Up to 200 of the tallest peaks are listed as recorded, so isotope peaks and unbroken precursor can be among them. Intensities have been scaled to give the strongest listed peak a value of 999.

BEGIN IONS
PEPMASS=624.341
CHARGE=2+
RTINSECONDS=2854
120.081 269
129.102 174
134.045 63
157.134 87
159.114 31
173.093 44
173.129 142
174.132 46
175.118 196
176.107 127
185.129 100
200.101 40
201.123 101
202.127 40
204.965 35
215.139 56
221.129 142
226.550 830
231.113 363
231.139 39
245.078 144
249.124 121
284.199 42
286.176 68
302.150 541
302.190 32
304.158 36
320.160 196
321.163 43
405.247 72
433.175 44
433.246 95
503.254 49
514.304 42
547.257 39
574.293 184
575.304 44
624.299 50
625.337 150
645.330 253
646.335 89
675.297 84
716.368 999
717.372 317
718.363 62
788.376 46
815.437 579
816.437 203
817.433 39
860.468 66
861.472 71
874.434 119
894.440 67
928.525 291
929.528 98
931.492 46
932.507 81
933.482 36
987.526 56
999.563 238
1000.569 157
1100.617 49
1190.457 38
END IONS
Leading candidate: FTALVAAAQAER
Reliability: 99%
Modified residues: none
Chemical formula: C55H90N16O17
Share of listed intensity explained: 67%
Backbone bonds with an ion: 10 of 11
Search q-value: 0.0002
Observed mass: 1246.667 Da
Stretches of unproven order: Q9-A10
Interpreted peaks: 120.081 immonium F | 157.134 internal-AL-CO | 173.093 internal-TA | 175.118 y_1 | 185.129 internal-AL | 200.101 internal-AQ | 221.129 a_2 | 231.113 b_2-H2O | 249.124 b_2 | 284.199 internal-ALV | 286.176 internal-TAL | 302.150 b_3-H2O | 304.158 y_2 | 320.160 b_3 | 321.163 b_3 M+1 | 405.247 a_4 | 433.246 b_4 | 503.254 y_4 | 514.304 b_5-H2O | 574.293 y_5 | 645.330 y_6 | 646.335 y_6 M+1 | 716.368 y_7 | 717.372 y_7 M+1 | 815.437 y_8 | 816.437 y_8 M+1 | 817.433 y_8 M+2 | 928.525 y_9 | 929.528 y_9 M+1 | 999.563 y_10 | 1000.569 y_10 M+1 | 1100.617 y_11

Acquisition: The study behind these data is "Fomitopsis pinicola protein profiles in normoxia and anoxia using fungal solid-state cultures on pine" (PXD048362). The sample was sourced from Fomitopsis pinicola. The digesting enzyme was trypsin. MS/MS acquired on Orbitrap Exploris 480.